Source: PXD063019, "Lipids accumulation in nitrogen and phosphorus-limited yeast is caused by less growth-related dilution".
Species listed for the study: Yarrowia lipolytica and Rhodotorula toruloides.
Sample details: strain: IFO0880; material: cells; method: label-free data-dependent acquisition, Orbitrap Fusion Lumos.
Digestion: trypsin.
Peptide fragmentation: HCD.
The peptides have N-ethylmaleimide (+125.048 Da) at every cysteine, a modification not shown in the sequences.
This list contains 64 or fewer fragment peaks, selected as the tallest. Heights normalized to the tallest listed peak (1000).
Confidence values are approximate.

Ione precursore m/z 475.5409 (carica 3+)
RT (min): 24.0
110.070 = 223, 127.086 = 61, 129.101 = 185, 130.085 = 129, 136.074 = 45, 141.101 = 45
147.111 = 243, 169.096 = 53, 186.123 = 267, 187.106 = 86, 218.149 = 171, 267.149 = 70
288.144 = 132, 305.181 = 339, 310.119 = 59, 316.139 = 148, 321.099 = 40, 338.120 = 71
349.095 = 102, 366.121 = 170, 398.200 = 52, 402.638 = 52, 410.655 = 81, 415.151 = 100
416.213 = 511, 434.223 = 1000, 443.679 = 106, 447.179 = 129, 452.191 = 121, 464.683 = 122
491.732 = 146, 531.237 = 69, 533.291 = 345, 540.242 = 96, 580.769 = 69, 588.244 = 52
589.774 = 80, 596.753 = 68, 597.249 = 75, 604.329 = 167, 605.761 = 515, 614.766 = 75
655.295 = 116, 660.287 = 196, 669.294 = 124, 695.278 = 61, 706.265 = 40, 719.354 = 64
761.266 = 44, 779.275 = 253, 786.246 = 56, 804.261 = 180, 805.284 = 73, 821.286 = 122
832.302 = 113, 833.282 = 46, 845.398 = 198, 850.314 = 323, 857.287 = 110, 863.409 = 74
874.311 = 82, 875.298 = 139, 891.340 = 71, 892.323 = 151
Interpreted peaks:
- 147.111: y1 +K
- 218.149: y2 +A
- 305.181: y3 +S
- 434.223: y4 +E
- 533.291: y5 +V
- 267.149: y5++
- 604.329: y6 +A
- 719.354: y7 +D
- 863.409: y9 +GS
- 614.766: y11++ +CH
- 310.119: b5++
- 706.265: b6 +S
- 821.286: b7 +D
- 892.323: b8 +A
- 129.101: y1-H2O
- 130.085: y1-NH3
- 416.213: y4-H2O
- 845.398: y9-H2O
- 491.732: y10-H2O++
- 605.761: y11-H2O++
- 655.295: y12-H2O++
- 804.261: b7-NH3
- 874.311: b8-H2O
- 875.298: b8-NH3
- 169.096: a2
- 366.121: internal-CH
- 110.070: imm. H
Match: N[Ammonia-loss]VCHGSDAVESAK, 75% or something else, 25%